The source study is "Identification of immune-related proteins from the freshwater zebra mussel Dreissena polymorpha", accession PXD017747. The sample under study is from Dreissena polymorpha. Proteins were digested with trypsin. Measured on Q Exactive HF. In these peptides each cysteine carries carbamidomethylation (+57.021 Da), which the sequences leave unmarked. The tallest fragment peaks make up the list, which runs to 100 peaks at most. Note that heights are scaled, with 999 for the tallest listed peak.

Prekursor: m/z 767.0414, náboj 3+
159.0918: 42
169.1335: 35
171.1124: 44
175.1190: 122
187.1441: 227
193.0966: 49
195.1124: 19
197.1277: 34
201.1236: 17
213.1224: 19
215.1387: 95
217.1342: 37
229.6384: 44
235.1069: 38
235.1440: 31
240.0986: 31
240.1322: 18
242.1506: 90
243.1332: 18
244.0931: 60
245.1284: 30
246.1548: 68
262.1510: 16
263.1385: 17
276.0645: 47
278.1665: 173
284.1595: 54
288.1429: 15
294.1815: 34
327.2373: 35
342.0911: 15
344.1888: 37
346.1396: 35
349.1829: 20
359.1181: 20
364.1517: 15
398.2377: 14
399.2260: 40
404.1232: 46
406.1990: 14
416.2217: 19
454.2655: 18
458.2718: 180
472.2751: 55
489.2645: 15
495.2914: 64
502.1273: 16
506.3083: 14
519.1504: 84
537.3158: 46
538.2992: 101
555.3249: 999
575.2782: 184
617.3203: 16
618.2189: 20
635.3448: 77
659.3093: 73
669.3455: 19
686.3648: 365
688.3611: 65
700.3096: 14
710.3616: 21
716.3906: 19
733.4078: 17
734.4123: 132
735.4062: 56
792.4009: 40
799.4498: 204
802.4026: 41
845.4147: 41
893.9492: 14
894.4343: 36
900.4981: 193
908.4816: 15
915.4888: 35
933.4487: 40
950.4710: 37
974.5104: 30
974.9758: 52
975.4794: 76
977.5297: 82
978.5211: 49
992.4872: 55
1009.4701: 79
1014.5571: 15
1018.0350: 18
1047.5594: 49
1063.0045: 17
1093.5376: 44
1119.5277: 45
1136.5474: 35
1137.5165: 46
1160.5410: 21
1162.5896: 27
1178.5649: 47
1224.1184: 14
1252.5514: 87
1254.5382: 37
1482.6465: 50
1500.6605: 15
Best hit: KTLEYVCDQDFTLMPPVSR, probability 0.99
Modified residues: only the fixed ones | Molecular formula: C101H159N25O32S2 | Calculated mass: 2298.1024 Da | Precursor mass error: -0.0 ppm | Protein: C3/C5 convertase (DPMN_149684, A0A9D4J5J2) | Protein positions: 44-62 | Measured neutral mass: 2298.102 Da
Annotated peaks:
175.1190: y1
262.1510: y2
458.2718: y4
229.6384: y4²⁺
555.3249: y5
278.1665: y5²⁺
686.3648: y6
799.4498: y7
900.4981: y8
1047.5594: y9
1162.5896: y10
472.2751: b4
635.3448: b5
734.4123: b6
894.4343: b7
1009.4701: b8
1137.5165: b9
1252.5514: b10
700.3096: b11²⁺
1500.6605: b12
1063.0045: b18²⁺
245.1284: y2-NH3
344.1888: y3-NH3
537.3158: y5-H2O
538.2992: y5-NH3
669.3455: y6-NH3
213.1224: b2-NH3
454.2655: b4-H2O
617.3203: b5-H2O
716.3906: b6-H2O
1119.5277: b9-H2O
1482.6465: b12-H2O
169.1335: PV-CO internal
187.1441: TL-CO internal
195.1124: PP internal
197.1277: PV internal
215.1387: TL internal
235.1440: YV-CO internal
243.1332: LE internal
244.0931: DQ internal
263.1385: YV internal
276.0645: CD internal
284.1595: PVS internal
294.1815: PPV internal
346.1396: DFT-H2O internal
359.1181: DQD internal
364.1517: DFT internal
404.1232: CDQ internal
406.1990: LEY internal
519.1504: CDQD internal